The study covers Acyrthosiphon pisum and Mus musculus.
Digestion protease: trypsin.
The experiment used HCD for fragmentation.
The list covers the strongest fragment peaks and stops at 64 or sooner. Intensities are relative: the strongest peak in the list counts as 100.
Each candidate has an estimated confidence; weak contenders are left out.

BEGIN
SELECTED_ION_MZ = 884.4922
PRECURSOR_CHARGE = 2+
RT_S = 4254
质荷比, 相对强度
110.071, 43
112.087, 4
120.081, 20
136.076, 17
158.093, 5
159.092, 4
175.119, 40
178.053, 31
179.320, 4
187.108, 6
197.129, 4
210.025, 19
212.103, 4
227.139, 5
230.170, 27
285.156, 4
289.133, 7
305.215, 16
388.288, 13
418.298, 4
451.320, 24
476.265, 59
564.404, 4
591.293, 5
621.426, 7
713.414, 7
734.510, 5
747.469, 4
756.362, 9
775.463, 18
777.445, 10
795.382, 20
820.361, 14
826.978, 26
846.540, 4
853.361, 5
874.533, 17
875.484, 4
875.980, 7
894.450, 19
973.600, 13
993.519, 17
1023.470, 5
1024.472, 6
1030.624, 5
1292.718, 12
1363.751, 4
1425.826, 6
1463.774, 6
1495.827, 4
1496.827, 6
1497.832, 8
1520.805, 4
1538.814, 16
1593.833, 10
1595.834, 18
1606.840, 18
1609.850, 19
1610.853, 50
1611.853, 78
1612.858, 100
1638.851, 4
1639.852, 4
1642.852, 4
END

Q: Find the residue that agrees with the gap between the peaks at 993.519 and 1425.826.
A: Observed 432.307, residue mass 432.302, matched to lysine (K) with a TMTpro tag.

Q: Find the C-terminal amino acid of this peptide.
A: R, arginine.

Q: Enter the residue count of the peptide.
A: It contains 13 residues.

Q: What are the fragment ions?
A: 112.087 imm. R-NH3, 120.081 imm. F, 158.093 y1-NH3, 175.119 y1, 187.108 a2, 289.133 y2-NH3, 305.215 cleaved tag, 476.265 y4, 591.293 y5, 713.414 y10++, 747.469 a4, 775.463 b4, 777.445 y11++, 795.382 y7, 826.978 y12++, 846.540 a5, 874.533 b5, 875.484 precursor-H2O++, 875.980 precursor-NH3++, 894.450 y8, 973.600 b6, 993.519 y9, 1030.624 b7, 1292.718 b9, 1363.751 b10, 1425.826 y10

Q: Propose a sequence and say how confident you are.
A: DVQK[TMTpro]VVGFDAVMR, secure